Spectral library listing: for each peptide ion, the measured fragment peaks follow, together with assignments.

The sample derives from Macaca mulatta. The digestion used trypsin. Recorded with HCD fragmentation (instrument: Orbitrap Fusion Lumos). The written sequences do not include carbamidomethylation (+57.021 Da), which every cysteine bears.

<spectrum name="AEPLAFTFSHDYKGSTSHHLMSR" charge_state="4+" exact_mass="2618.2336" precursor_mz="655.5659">
<x>173.092 175.119 178.208 178.227 183.149 191.118 201.087 211.144 282.181 322.171 390.698 393.193 401.254 422.225 429.248 468.903 506.276 509.250 548.787 556.771 581.612 581.942 605.546 605.798 606.048 618.329 620.817 630.631 630.965 643.335 647.309 664.314 665.306 702.350 707.663 713.335 731.010 731.346 737.015 737.348 759.861 769.041 774.709 780.394 801.394 806.347 807.059 828.393 828.892 851.430 852.430 864.456 867.432 871.907 872.409 875.438 889.417 945.442 995.967 1016.483 1069.505 1096.556 1105.016 1112.524</x>
<int>0.429 0.052 0.339 0.119 0.569 0.055 0.229 0.312 0.261 0.133 0.049 0.070 0.058 0.050 0.042 0.051 0.178 0.066 0.201 0.091 0.046 0.067 0.465 0.593 0.515 0.070 0.044 0.047 0.092 0.182 0.051 0.191 0.050 0.125 0.063 0.313 0.044 0.106 0.650 1.000 0.082 0.044 0.251 0.054 0.043 0.050 0.266 0.090 0.114 0.041 0.047 0.048 0.049 0.152 0.180 0.046 0.060 0.163 0.167 0.076 0.083 0.079 0.169 0.097</int>
<annotation>"a2" "y1" "" "" "internal PL-CO" "" "b2" "internal PL" "internal PLA" "y5++" "y6++" "y3" "" "" "internal PLAF" "" "y4" "" "" "y10++" "y15+++" "y15+++ isotope" "y21++++" "y21++++ isotope" "y21++++ 2nd isotope" "" "y11++" "y16+++" "y16+++ isotope" "y5" "" "y17+++" "" "y12++" "" "y18+++" "" "" "y19+++" "y19+++ isotope" "y13++" "" "y20+++" "y6" "" "" "y21+++" "y14++" "y14++ isotope" "" "" "" "y7" "y15++" "y15++ isotope" "" "" "y16++" "y17++" "" "y18++" "" "y19++" "y10"</annotation>
</spectrum>
Posterior probability: 99%

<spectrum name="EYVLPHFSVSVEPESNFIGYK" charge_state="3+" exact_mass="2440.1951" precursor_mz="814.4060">
<x>159.114 173.687 178.208 199.108 227.103 235.118 265.120 268.166 293.114 355.071 367.197 374.173 392.183 480.286 527.765 533.647 560.821 561.326 571.320 575.243 637.315 738.477 741.400 828.426 852.547 883.431 886.424 955.444 957.477 1054.523 1056.545 1072.550 1123.559 1141.567 1159.589 1165.548 1183.558 1240.630 1369.674 1388.693</x>
<int>0.100 0.076 0.743 0.087 0.165 0.228 0.318 0.090 0.132 0.122 0.164 0.136 0.102 0.129 0.431 0.078 0.113 0.119 0.092 0.108 0.151 0.104 0.102 0.354 0.123 0.122 0.097 0.115 0.239 1.000 0.154 0.129 0.218 0.257 0.150 0.166 0.153 0.166 0.121 0.124</int>
<annotation>"" "" "" "internal EP-CO" "internal EP" "internal PH" "a2" "" "b2" "" "y3" "b3-H2O" "b3" "y4" "y9++" "" "" "" "" "" "" "" "y6" "y7" "" "" "" "" "y8" "y9" "" "b9" "" "b10-H2O" "b10" "y10-H2O" "y10" "b11-H2O" "y12" ""</annotation>
</spectrum>
Posterior probability: 99%

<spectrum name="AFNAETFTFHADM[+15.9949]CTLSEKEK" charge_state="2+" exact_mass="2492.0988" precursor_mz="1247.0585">
<x>168.065 178.199 178.219 191.119 196.168 196.756 198.703 204.087 232.046 240.134 258.145 272.263 276.155 333.156 366.142 387.148 404.193 404.252 475.471 529.220 616.273 620.328 634.279 635.291 793.333 981.435 1077.522 1137.994 1142.504 1166.533 1171.101 1186.580 1206.545 1215.058 1238.555 1263.575 1327.588 1328.574 1352.589 1400.640 1413.669 1464.638 1465.656 1535.230 1547.710 1605.722 1648.798 1649.723 1712.761 1713.767 1860.773 1896.847</x>
<int>0.119 0.261 1.000 0.123 0.079 0.066 0.066 0.270 0.071 0.160 0.150 0.069 0.165 0.206 0.131 0.092 0.176 0.231 0.080 0.081 0.146 0.300 0.098 0.110 0.085 0.114 0.141 0.113 0.164 0.116 0.104 0.123 0.204 0.451 0.270 0.194 0.263 0.114 0.185 0.186 0.613 0.170 0.197 0.150 0.125 0.117 0.165 0.102 0.132 0.160 0.114 0.116</int>
<annotation>"" "" "" "a2" "" "" "" "" "" "" "y2-H2O" "" "y2" "b3" "" "" "b4" "y3" "" "" "b6-H2O" "y5" "b6" "" "" "" "y9-CH4SO" "y19++" "" "b10" "" "" "" "precursor-CH4SO++" "precursor-NH3++" "" "y11" "" "b12" "y12-CH4SO" "" "y12" "" "" "y13-CH4SO" "" "" "" "y14" "y14 isotope" "" ""</annotation>
</spectrum>
Posterior probability: 99%